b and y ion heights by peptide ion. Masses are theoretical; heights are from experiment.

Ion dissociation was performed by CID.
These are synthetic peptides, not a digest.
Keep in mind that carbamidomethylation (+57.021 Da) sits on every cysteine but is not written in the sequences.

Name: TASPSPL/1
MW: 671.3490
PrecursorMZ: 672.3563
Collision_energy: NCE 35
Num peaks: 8
229.155 390 y2
260.124 20 b3
316.187 60 y3
357.177 20 b4
413.239 999 y4
444.209 350 b5
500.271 450 y5
541.262 50 b6

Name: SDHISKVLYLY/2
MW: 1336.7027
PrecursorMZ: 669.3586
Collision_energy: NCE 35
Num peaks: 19
295.165 120 y2
340.125 140 b3
440.748 40 b8(2+)
453.209 130 b4
458.229 40 y3
499.800 60 y8(2+)
522.280 190 b9(2+)
540.241 250 b5
568.329 440 y9(2+)
571.313 20 y4
578.822 999 b10(2+)
625.843 10 y10(2+)
767.405 80 b7
798.476 50 y6
880.489 260 b8
885.508 240 y7
998.592 90 y8
1043.552 210 b9
1156.636 150 b10

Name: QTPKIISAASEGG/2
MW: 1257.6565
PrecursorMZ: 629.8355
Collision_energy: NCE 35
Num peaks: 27
230.114 125 b2
262.103 31 y3
327.166 47 b3
341.218 109 b6(2+)
349.135 187 y4
384.734 109 b7(2+)
420.173 203 y5
455.261 47 b4
455.771 62 b9(2+)
466.756 31 y10(2+)
491.210 125 y6
499.287 140 b10(2+)
515.282 281 y11(2+)
563.809 999 b11(2+)
565.806 109 y12(2+)
568.345 125 b5
578.242 406 y7
592.320 297 b12(2+)
681.429 219 b6
691.326 125 y8
768.461 78 b7
804.410 94 y9
839.499 109 b8
910.536 187 b9
997.568 125 b10
1029.557 359 y11
1126.610 109 b11

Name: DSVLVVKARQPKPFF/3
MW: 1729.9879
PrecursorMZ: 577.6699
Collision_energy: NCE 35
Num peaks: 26
166.086 26 y1
203.066 39 b2
302.135 104 b3
313.155 65 y2
406.747 65 b8(2+)
410.207 130 y3
415.219 91 b4
460.261 39 y7(2+)
484.798 78 b9(2+)
495.780 260 y8(2+)
514.287 78 b5
538.302 26 y4
548.827 65 b10(2+)
559.827 363 y9(2+)
609.361 389 y10(2+)
613.356 26 b6
635.355 39 y5
658.896 675 y11(2+)
661.401 117 b12(2+)
709.928 78 b13(2+)
715.438 999 y12(2+)
741.451 26 b7
764.972 454 y13(2+)
783.462 389 b14(2+)
808.488 65 y14(2+)
990.552 65 y8